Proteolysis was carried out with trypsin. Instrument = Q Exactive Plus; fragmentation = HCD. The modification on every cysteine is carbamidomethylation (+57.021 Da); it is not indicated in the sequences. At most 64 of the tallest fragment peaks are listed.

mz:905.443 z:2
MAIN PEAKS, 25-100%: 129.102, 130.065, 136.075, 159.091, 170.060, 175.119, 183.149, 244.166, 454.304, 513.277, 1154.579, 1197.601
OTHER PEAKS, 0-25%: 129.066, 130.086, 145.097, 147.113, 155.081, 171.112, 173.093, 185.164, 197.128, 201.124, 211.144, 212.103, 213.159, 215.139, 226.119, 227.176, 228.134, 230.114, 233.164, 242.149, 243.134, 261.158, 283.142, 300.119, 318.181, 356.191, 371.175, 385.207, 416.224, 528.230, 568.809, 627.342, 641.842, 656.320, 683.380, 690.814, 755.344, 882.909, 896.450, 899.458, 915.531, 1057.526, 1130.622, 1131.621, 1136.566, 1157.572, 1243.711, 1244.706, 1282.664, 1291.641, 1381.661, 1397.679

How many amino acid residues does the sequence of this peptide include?
18 residues.

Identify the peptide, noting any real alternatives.
PSDLDKPSASEGLPPGSR - 90%

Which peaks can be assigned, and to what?
175.119	y1
300.119	b3
416.224	y4
513.277	y5
528.230	b5
641.842	y13++
656.320	b6
683.380	y7
896.450	parent-H2O++
899.458	y9
1057.526	y11
1136.566	y12-H2O
1154.579	y12
1282.664	y13

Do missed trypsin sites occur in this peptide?
None were missed.